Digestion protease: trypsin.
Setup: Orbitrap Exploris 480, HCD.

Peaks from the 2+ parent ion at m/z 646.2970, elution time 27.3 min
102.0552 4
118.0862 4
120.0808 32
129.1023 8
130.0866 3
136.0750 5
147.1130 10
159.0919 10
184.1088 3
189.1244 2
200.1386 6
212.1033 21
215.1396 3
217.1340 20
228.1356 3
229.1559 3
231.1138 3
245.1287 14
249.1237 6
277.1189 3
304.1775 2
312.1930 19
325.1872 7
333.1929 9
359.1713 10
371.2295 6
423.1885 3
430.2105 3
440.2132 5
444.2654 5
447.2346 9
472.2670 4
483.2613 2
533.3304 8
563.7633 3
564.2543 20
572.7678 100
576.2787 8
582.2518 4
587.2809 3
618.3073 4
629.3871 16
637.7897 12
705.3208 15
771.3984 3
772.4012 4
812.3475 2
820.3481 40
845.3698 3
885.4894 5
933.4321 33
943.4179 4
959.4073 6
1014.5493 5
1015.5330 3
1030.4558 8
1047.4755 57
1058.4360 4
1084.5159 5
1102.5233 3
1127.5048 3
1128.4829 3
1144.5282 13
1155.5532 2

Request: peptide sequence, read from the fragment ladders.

From precursor m/z 646.2970 and charge 2+, the neutral mass comes to 1290.579 Da.

The y-ion series, read from the C-terminus, with a start of 19.018 (water plus a proton):
y1 147.1130: +128.0952 = K
y2 333.1929: +186.0799 = W
y3 447.2346: +114.0417 = N
y4 576.2787: +129.0441 = E
y5 705.3208: +129.0421 = E
y6 820.3481: +115.0273 = D
y7 933.4321: +113.0840 = L/I
y8 1047.4755: +114.0434 = N
y9 1144.5282: +97.0527 = P
From the end of the y ladder to the whole peptide (MH+): 147.06 = F

b series, read from the N-terminus, beginning at a proton (1.007):
b2 245.1287: +244.1214 = possibly F + P, or L/I + M
b3 359.1713: +114.0426 = N
b5 587.2809: +228.1096 = possibly D + L/I, or E + V, or M + P
b7 845.3698: +258.0889 = perhaps E + E
b8 959.4073: +114.0375 = N
The gap from the last b ion to the whole peptide (MH+, less water) is 314.17, which corresponds to possibly K + W

Matched peptide: FPNLDEENWK. Calculated mass: 1290.588 Da. Note that the steps do not separate L from I.

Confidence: 0.90
Peak annotations: 572.7678 [y9(2+)]; 1047.4755 [y8]; 820.3481 [y6]; 933.4321 [y7]; 120.0808 [Imm-F]; 212.1033 [int(PN)]; 217.1340 [a2]; 564.2543 [y9-NH3(2+)]; 705.3208 [y5]; 245.1287 [b2]; 1144.5282 [y9]; 637.7897 [prec-NH3(2+)]; 159.0919 [Imm-W]; 359.1713 [b3]; 147.1130 [y1]; 447.2346 [y3]; 333.1929 [y2]; 576.2787 [y4]; 1030.4558 [y8-NH3]; 129.1023 [y1-H2O]; 325.1872 [int(PNL)]; 959.4073 [b8]; 200.1386 [int(NL-CO)]; 440.2132 [int(PNLD)]; 102.0552 [Imm-E]; 587.2809 [b5]; 130.0866 [y1-NH3]; 563.7633 [y9-H2O(2+)]; 845.3698 [b7]; 184.1088 [int(PN-CO)]; 1127.5048 [y9-NH3]; 430.2105 [y3-NH3]; 228.1356 [int(NL)]